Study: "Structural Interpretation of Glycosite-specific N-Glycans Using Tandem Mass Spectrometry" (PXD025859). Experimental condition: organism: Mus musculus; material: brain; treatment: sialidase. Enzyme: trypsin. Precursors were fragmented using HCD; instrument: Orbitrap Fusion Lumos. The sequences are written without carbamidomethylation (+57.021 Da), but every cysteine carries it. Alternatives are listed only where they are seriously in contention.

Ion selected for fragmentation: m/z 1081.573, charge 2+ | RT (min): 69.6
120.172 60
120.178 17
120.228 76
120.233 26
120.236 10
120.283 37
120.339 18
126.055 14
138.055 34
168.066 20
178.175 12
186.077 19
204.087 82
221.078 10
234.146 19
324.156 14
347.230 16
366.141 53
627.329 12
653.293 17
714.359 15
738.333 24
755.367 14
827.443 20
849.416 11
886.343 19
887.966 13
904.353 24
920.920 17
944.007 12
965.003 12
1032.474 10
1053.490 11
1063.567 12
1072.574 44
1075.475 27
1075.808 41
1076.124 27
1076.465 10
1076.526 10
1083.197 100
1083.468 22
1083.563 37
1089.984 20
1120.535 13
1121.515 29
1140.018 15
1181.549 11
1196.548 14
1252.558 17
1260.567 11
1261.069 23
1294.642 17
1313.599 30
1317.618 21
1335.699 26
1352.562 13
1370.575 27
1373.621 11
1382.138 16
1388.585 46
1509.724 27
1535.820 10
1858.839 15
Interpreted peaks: y2 = 234.146 | y3 = 347.230 | y15 = 1335.699 | y17 = 1535.820 | y20^2+ = 944.007 | b5 = 627.329 | b6 = 714.359 | b7 = 827.443 | b20^2+ = 965.003 | p-18^2+ = 1072.574
Candidate: FQLTHSLGGGTGSGMGTLLISK
Probability correct: 0.45
Could also be: FQLTHSLGGGTGSGMGTLLLSK (confidence 0.45)
Precursor neutral mass: 2161.131 Da